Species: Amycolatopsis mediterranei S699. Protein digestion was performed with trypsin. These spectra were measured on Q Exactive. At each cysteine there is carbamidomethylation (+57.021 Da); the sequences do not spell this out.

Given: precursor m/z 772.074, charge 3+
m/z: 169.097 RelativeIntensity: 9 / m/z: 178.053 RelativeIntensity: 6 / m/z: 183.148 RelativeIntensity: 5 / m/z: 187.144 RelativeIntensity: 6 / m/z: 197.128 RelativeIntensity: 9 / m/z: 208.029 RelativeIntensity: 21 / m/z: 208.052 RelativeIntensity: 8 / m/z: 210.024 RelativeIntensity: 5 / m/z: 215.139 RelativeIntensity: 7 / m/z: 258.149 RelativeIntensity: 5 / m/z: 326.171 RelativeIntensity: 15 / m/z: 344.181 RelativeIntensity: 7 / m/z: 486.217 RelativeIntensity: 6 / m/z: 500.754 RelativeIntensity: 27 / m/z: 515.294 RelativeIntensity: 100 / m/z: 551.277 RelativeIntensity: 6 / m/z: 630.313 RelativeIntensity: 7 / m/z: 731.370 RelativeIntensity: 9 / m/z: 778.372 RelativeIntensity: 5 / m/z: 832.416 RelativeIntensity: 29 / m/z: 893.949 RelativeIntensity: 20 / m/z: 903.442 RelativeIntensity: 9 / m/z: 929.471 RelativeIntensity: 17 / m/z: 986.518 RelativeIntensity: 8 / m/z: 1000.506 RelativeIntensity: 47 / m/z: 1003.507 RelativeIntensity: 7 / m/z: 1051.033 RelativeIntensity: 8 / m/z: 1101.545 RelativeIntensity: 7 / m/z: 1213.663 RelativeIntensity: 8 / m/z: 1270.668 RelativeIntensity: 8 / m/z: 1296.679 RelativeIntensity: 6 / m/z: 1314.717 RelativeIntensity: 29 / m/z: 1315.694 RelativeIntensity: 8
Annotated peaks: 515.294 (y5) | 258.149 (y5(2+)) | 630.313 (y6 +D) | 731.370 (y7 +T) | 832.416 (y8 +T) | 903.442 (y9 +A) | 1000.506 (y10 +P) | 500.754 (y10(2+)) | 1101.545 (y11 +T) | 551.277 (y11(2+)) | 893.949 (y17(2+)) | 929.471 (y18(2+) +A) | 215.139 (b2 +LT) | 344.181 (b3 +E) | 1003.507 (b9) | 1213.663 (b11 +PL) | 1314.717 (b12 +T) | 197.128 (b2-18) | 326.171 (b3-18) | 1296.679 (b12-18) | 187.144 (a2) | 169.097 (int(PA)) | 486.217 (int(PATTD))
Leading candidate: LTELAGDRFPLTPATTDPATAR (99%)
Modifications: none | Elemental formula: C101H164N28O34 | Theoretical neutral mass: 2313.1965 Da | Explained intensity: 83% | Cleavages seen: 12 of 21 | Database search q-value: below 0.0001 | Measured neutral mass: 2313.200 Da